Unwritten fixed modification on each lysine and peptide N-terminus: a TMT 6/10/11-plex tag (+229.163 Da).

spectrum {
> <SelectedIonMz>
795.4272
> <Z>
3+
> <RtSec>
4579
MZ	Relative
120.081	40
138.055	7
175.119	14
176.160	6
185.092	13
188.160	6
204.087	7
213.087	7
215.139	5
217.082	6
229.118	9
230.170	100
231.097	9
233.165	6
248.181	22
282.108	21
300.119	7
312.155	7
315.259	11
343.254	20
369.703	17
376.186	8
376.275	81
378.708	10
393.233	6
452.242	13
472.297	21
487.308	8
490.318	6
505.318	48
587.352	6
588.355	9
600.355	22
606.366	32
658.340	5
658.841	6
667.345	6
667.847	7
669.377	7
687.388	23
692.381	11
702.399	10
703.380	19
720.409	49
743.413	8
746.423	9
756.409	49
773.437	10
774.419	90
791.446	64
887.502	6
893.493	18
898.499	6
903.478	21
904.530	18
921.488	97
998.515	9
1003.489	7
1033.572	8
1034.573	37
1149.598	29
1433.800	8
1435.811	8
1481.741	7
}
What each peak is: imm F = 120.081 | internal TE-18 = 213.087 | internal DT = 217.082 | internal ID = 229.118 | intact tag = 230.170 | internal TE = 231.097 | a1 = 315.259 | b1 = 343.254 | internal FID = 376.186 | y1 = 376.275 | b2 = 472.297 | y2-18 = 487.308 | y2 = 505.318 | y3-18 = 588.355 | b3 = 600.355 | y3 = 606.366 | b4-18 = 669.377 | b4 = 687.388 | y4-18 = 702.399 | y4-17 = 703.380 | y4 = 720.409 | a5 = 746.423 | b5-18 = 756.409 | y5-18 = 773.437 | b5 = 774.419 | y5 = 791.446 | y6-17 = 887.502 | a6 = 893.493 | b6-18 = 903.478 | y6 = 904.530 | b6 = 921.488 | y7 = 1033.572 | b7 = 1034.573 | b8 = 1149.598
Putative IDs:
#1 IEQSSFIDTTEIANTEK (prob. 99%)
Mods: only the fixed ones
Formula: C98[13C]8H172N22[15N]2O37
Precursor error: +3.1 ppm
Share of listed intensity explained: 79%
Bond coverage: 15 of 16
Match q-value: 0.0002
Observed mass: 2383.260 Da

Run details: The sample was taken from Drosophila melanogaster. Recorded for this sample: run type: fraction series; strain: w1118; material: thorax (skeletal muscle), male; mixed conditions: age 1 week and 8 weeks; fraction: 11. Protease: trypsin. MS instrument: Orbitrap Fusion | fragmentation: HCD.